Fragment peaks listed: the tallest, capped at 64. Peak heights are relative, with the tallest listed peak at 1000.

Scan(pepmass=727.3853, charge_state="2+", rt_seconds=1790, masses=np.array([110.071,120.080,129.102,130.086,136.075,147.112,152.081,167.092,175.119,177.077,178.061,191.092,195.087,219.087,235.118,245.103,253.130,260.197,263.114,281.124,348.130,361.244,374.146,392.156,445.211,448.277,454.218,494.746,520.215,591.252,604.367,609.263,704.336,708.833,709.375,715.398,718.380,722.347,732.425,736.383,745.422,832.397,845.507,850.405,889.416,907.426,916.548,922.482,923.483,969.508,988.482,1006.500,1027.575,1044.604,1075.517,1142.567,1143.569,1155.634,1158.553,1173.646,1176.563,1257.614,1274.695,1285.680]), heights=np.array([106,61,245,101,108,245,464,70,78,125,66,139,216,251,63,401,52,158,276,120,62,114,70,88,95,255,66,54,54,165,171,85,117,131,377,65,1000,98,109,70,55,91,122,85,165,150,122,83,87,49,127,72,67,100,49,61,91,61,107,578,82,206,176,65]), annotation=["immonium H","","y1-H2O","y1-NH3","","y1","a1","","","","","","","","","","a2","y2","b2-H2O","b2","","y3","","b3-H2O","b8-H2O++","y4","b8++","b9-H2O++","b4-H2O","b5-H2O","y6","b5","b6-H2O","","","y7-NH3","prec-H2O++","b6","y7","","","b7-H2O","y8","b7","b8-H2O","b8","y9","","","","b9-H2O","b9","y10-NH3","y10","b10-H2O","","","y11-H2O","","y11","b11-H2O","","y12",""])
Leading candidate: [+42.0106]-HTEQALQGVSTLK (80%)

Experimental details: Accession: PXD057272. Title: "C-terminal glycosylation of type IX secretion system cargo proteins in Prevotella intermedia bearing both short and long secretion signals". The sample comes from Prevotella intermedia ATCC 25611 = DSM 20706. The sample: strain: ATCC 25611; medium: brain-heart infusion and tryptic soy broth with hemin, vitamin K and cysteine; time: 24 h growth. Protein cleavage by trypsin. The instrument was Orbitrap Fusion Lumos.